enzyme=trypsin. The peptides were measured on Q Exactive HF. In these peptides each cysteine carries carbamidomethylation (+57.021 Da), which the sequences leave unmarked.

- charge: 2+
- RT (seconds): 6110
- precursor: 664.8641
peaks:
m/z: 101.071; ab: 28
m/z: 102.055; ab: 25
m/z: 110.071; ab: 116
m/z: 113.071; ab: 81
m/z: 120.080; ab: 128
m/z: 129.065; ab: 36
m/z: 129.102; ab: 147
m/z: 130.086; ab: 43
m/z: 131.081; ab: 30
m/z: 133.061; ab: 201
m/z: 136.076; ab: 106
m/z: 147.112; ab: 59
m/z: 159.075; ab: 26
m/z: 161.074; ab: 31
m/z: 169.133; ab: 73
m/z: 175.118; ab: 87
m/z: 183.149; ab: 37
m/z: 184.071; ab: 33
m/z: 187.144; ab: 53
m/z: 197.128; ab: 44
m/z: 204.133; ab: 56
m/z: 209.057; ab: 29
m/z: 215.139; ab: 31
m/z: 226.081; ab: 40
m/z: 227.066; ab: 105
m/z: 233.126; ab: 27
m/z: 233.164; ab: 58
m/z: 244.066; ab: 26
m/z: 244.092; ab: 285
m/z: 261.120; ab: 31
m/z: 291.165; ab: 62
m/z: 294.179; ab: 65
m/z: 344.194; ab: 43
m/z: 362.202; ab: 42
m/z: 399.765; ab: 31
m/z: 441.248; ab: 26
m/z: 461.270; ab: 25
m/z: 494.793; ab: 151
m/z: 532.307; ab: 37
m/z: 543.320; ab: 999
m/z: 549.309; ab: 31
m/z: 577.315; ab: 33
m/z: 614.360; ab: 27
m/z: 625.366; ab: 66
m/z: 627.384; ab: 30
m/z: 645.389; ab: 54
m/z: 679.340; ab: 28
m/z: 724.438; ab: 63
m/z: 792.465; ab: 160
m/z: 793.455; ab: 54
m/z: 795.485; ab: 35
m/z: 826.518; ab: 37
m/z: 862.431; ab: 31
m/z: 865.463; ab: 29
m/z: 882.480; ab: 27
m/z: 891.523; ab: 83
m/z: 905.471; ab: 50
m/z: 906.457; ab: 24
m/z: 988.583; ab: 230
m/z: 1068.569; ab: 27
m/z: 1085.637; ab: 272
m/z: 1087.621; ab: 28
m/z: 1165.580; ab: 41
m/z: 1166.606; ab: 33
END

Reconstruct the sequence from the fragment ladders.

Converting the precursor at m/z 664.8641 (2+) to neutral mass gives 1327.714 Da.

The y-ion series, read from the C-terminus, with a start of 19.018 (water plus a proton):
y1 147.112: +128.094 = K
y2 204.133: +57.021 = G
y3 291.165: +87.032 = S
y4 362.202: +71.037 = A
y5 461.270: +99.068 = V
y6 532.307: +71.037 = A
y7 645.389: +113.082 = L/I
y8 792.465: +147.076 = F
y9 891.523: +99.058 = V
y10 988.583: +97.060 = P
y11 1085.637: +97.054 = P
Step from the last y ion to MH+: 243.08 = perhaps D + Q, or E + N, or G + W (order unknown)

Partial sequence: <243.08>PPVFLAVASGK. L is written for L/I.

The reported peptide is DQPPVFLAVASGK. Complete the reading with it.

DQ accounts for the 243.08 gap (calc. 243.086).
Peptide mass: 1327.714 Da (calculated).

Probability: 0.99
Assignments: 147.112 is y1 | 204.133 is y2 | 291.165 is y3 | 362.202 is y4 | 461.270 is y5 | 532.307 is y6 | 645.389 is y7 | 792.465 is y8 | 891.523 is y9 | 988.583 is y10 | 494.793 is y10++ | 1085.637 is y11 | 543.320 is y11++ | 244.092 is b2 | 129.102 is y1-H2O | 130.086 is y1-NH3 | 344.194 is y4-H2O | 627.384 is y7-H2O | 226.081 is b2-H2O | 227.066 is b2-NH3 | 1165.580 is b12-NH3 | 131.081 is internal AS-CO | 159.075 is internal AS | 169.133 is internal PV-CO | 197.128 is internal PV | 294.179 is internal PPV | 441.248 is internal PPVF | 625.366 is internal PPVFLA | 101.071 is Q immonium | 120.080 is F immonium